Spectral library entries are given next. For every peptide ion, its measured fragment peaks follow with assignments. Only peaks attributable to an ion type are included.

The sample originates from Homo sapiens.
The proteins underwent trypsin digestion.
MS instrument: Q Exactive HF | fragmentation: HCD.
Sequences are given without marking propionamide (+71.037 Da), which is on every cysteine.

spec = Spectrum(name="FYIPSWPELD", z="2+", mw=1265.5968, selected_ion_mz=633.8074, mz=[88.040, 102.055, 120.081, 134.044, 136.076, 159.092, 229.118, 247.128, 283.144, 311.139, 340.187, 353.162, 371.171, 424.223, 473.225, 597.262, 659.298, 710.351, 794.394, 843.382], intensity=[6, 11, 100, 14, 29, 21, 7, 18, 44, 45, 15, 17, 12, 11, 36, 18, 6, 6, 8, 6], annotation=["Imm-D", "Imm-E", "Imm-F", "y1", "Imm-Y", "Imm-W", "y2-18", "y2", "a2", "b2", "int. PEL", "int. PSW-18", "int. PSW", "b3", "y4", "int. PSWPE", "y5", "int. PSWPEL", "b6", "y7"])
Estimated probability: 99%

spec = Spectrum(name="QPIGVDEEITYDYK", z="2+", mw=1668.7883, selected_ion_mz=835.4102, mz=[129.102, 130.086, 136.076, 147.113, 171.112, 208.109, 209.092, 226.119, 292.166, 310.177, 322.177, 339.204, 374.120, 379.199, 380.146, 425.203, 478.269, 588.264, 592.315, 593.299, 689.313, 802.400, 826.399, 826.897, 850.390, 931.440, 963.476, 1042.472, 1060.484, 1064.528, 1175.511, 1274.590, 1331.606, 1342.619, 1444.689], intensity=[67, 22, 54, 43, 16, 32, 19, 12, 8, 75, 20, 10, 15, 68, 16, 31, 22, 28, 9, 9, 47, 21, 86, 100, 18, 20, 21, 8, 23, 14, 76, 12, 36, 50, 17], annotation=["y1-18", "y1-17", "Imm-Y", "y1", "int. IG", "b2-18", "b2-17", "b2", "y2-18", "y2", "b3-17", "b3", "int. DEE", "b4-17", "int. TYD", "y3", "b5-17", "y4", "b6-18", "b6-17", "y5", "y6", "precursor-18^2", "precursor-17^2", "b8-18", "y7", "b9-18", "y8-18", "y8", "b10-18", "y9", "y10", "y11", "b12-18", "y12"])
Estimated probability: 90%

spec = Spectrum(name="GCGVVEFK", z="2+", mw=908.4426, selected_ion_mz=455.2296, mz=[72.081, 84.045, 84.081, 102.055, 120.081, 129.102, 130.087, 147.113, 276.170, 289.097, 294.182, 405.215, 423.225, 522.293, 621.360], intensity=[86, 14, 70, 18, 62, 100, 23, 47, 12, 36, 81, 25, 19, 41, 41], annotation=["Imm-V", "Imm-E-18", "Imm-K-17", "Imm-E", "Imm-F", "y1-18", "y1-17", "y1", "y2-18", "b3", "y2", "y3-18", "y3", "y4", "y5"])
Estimated probability: 98%

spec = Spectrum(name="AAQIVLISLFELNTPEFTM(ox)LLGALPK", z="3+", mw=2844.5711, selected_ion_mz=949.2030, mz=[213.159, 216.097, 226.154, 227.103, 242.150, 244.166, 271.140, 277.119, 284.196, 313.187, 356.231, 357.250, 384.225, 390.204, 455.301, 477.235, 483.294, 485.308, 579.347, 596.378, 666.865, 709.468, 711.477, 778.480, 891.570, 959.560, 1106.626, 1235.667, 1268.726, 1332.727, 1433.780, 1434.786, 1529.811, 1530.797, 1547.822], intensity=[21, 8, 10, 11, 10, 78, 78, 21, 16, 8, 11, 24, 46, 14, 10, 14, 49, 31, 8, 58, 32, 25, 11, 21, 11, 18, 17, 10, 49, 100, 14, 14, 15, 15, 21], annotation=["int. IV", "int. NT", "y2-18", "int. PE", "int. QI", "y2", "b3", "int. FE", "int. LLG", "int. AQI", "a4", "y3", "b4", "int. LFE", "a5", "int. SLFE", "b5", "y5", "b6-17", "b6", "y12^2", "b7", "y7", "b8-18", "b9-18", "y9", "y10", "y11", "y12-64", "y12", "y13", "y13 isotope", "y14-18", "y14-17", "y14"])
Estimated probability: 99%